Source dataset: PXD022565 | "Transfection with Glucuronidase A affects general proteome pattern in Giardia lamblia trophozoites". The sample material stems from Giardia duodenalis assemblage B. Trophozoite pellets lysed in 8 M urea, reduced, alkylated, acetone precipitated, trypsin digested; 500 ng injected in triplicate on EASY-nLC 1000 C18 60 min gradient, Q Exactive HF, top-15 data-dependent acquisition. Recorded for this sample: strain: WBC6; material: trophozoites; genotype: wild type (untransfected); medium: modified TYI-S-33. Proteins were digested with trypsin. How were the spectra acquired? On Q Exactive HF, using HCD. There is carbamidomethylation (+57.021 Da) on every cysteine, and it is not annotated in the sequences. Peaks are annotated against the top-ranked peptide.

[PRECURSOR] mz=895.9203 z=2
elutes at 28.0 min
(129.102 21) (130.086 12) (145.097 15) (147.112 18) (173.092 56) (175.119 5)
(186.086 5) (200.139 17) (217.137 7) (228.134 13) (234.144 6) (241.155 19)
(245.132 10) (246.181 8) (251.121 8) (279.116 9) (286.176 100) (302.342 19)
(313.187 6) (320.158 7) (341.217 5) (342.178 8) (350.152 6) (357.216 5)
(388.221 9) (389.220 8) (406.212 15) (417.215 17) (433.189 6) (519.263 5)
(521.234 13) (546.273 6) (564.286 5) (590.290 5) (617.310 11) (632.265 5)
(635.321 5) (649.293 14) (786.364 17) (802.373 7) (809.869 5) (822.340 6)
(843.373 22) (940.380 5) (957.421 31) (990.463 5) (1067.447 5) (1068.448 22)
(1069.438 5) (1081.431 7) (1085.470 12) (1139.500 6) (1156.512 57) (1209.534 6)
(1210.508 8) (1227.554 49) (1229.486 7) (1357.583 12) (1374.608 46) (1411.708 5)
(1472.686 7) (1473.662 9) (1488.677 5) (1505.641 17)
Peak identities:
129.10 y(1)-H2O
130.09 y(1)-NH3
145.10 a(2)
147.11 y(1)
173.09 b(2)
217.14 internal-LM-CO
245.13 internal-LM
246.18 y(2)
251.12 internal-MF-CO
279.12 internal-MF
286.18 b(3)
350.15 internal-MFA
389.22 a(4)
406.21 y(3)
417.22 b(4)
521.23 y(4)
546.27 b(5)-H2O
564.29 b(5)
617.31 b(6)-H2O
632.27 y(5)-NH3
635.32 b(6)
649.29 y(5)
786.36 y(6)
809.87 y(14) 2+
843.37 y(7)
940.38 y(8)-NH3
957.42 y(8)
1068.45 y(9)-NH3
1085.47 y(9)
1139.50 y(10)-NH3
1156.51 y(10)
1209.53 y(11)-H2O
1210.51 y(11)-NH3
1227.55 y(11)
1357.58 y(12)-NH3
1374.61 y(12)
1505.64 y(13)
Best candidate: TALMFAAQNGHQDCVK, 99%
Modified residues: only the fixed ones | Theoretical neutral mass: 1789.8240 Da | Precursor error: +1.2 ppm | Bond coverage: 14 of 15 | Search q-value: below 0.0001 | Order not fixed by the main ion series: T1-A2